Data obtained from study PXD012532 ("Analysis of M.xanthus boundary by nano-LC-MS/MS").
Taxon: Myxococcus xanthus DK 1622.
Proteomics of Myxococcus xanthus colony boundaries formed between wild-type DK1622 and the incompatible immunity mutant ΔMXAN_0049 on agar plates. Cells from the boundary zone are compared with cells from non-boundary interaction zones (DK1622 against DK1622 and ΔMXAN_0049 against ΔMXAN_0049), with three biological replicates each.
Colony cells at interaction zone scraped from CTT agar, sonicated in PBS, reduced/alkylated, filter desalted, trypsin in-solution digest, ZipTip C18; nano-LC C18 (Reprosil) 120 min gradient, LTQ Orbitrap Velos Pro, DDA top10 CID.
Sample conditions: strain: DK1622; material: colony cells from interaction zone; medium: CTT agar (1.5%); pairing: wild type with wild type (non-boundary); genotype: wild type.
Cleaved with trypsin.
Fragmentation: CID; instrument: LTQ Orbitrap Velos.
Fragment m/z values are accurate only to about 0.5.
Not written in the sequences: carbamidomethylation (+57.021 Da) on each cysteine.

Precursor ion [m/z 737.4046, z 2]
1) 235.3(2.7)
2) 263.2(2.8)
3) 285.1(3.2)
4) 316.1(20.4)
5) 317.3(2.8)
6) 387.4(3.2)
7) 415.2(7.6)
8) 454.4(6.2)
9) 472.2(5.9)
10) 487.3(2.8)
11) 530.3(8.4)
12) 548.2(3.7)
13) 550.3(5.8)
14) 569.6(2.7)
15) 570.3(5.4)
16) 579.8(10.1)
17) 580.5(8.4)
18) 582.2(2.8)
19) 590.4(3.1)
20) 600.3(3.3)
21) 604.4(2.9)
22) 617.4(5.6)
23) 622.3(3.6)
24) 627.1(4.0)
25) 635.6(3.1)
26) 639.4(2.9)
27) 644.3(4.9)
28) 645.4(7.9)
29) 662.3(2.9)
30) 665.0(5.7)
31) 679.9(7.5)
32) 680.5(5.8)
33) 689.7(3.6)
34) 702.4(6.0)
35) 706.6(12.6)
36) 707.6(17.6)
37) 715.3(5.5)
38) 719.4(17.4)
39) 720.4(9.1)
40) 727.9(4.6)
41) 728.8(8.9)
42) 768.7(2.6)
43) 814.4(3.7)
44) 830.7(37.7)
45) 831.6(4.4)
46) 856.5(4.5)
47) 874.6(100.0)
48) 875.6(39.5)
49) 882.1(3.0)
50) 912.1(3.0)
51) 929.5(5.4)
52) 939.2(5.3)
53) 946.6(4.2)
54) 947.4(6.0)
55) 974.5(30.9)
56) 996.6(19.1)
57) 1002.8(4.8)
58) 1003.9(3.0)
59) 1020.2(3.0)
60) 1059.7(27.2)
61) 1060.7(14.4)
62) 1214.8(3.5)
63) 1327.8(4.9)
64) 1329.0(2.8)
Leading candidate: DAEVGKPAPTFTLK (confidence 0.99)
Calculated mass: 1472.7875 Da | Error: +4.8 ppm | Explained intensity: 49% | Backbone bonds with an ion: 7 of 13 | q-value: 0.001 | Source protein: Thioredoxin domain-containing protein (MXAN_0290, Q1DFK3) | Observed mass: 1472.795 Da | Order not shown by the fragments: D1-E3, P7-A8, P9-T12
Matched peaks: b3 (316.1), b4 (415.2), b5-H2O (454.4), b5 (472.2), y10++ (530.3), y11++ (579.8), b6-H2O (582.2), b6 (600.3), y6 (706.6), p-H2O++ (728.8), y8-H2O (856.5), y8 (874.6), y8 isotope (875.6), y9 (1002.8), y9 isotope (1003.9), y10 (1059.7), y10 isotope (1060.7), b12 (1214.8), b13 (1327.8)